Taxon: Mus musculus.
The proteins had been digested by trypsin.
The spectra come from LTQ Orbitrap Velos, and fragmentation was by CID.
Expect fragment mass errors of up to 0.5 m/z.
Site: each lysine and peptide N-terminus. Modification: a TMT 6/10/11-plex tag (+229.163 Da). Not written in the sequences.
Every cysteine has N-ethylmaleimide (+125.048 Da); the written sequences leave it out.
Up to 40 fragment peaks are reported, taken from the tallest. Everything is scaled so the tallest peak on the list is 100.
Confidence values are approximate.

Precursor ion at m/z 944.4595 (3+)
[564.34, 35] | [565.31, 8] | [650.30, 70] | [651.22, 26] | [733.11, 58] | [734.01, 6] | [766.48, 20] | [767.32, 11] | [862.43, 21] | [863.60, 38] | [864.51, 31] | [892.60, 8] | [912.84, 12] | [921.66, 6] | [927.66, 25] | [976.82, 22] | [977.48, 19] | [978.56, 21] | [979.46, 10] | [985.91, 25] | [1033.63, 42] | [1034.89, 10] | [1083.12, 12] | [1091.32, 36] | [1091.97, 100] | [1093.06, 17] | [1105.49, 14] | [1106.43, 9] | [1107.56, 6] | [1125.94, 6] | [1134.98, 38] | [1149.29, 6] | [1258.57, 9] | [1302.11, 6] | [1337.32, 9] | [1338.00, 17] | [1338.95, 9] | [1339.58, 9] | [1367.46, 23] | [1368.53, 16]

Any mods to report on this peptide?
No.

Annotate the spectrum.
y3 +STK at 564.34; y5 +SD at 766.48; y7 +PD at 978.56; y8 +E at 1107.56; y9^2 +K at 733.11; y12^2 +DFD at 921.66; y13^2 +Q at 985.91; y15^2 +PD at 1091.97; y16^2 +D at 1149.29; y18^2 +MS at 1258.57; b4 at 650.30; b6 +PD at 862.43; b8 +QD at 1105.49; b10 +FD at 1367.46; b12^2 +KE at 927.66; b14^2 +PD at 1033.63; b16^2 +SD at 1134.98; y3+i at 565.31; b4+i at 651.22; y5+i at 767.32; y7+i at 979.46; b8+i at 1106.43; b10+i at 1368.53

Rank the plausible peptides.
SMSDPDQDFDKEPDSDSTK, 0.99